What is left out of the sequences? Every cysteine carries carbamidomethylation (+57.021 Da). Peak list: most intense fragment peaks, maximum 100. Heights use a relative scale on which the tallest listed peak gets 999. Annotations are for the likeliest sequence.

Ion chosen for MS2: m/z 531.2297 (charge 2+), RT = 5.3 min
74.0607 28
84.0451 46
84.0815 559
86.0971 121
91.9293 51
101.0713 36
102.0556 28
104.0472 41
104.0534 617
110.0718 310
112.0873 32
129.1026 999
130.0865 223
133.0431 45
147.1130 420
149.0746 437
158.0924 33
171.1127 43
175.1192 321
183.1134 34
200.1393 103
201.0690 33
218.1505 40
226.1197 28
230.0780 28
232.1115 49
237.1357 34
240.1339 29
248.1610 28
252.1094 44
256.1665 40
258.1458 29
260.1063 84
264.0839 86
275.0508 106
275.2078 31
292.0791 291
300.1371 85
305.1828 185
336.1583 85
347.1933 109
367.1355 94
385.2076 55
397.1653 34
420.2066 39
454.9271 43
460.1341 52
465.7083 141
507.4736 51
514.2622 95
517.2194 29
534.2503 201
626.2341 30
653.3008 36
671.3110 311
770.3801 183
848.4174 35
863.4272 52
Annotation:
  147.1130 y1 +K
  248.1610 y2 +T
  305.1828 y3 +G
  420.2066 y4 +D
  534.2503 y5 +N
  671.3110 y6 +H
  336.1583 y6 2+
  770.3801 y7 +V
  465.7083 y8 2+ +C
  292.0791 b2 +MC
  129.1026 y1-H2O
  130.0865 y1-NH3
  653.3008 y6-H2O
  264.0839 a2
  230.0780 ND internal
  232.1115 CV-CO internal
  237.1357 VH internal
  252.1094 HN internal
  260.1063 CV internal
  367.1355 HND internal
  397.1653 CVH internal
  74.0607 imm. T
  84.0815 imm. K-NH3
  104.0534 imm. M
  110.0718 imm. H
  133.0431 imm. C(cam)
Best hit: MCVHNDGTK
Estimated confidence: very high, 99%
Modified residues: only the fixed ones
Elemental formula: C41H68N14O15S2
Calculated mass: 1060.4430 Da
Mass error: +1.7 ppm
Intensity explained: 69%
Bonds covered: 8 of 8
Protein's organism: Mus musculus
Neutral mass: 1060.445 Da

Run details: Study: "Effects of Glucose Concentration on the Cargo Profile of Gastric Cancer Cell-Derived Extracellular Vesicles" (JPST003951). The sample was sourced from Mus musculus. Conditions of this sample: strain: GAN-KP gastric cancer cells; material: extracellular vesicles from conditioned medium. Enzymatic digestion was performed using trypsin. Mass spectrometer used: Q Exactive.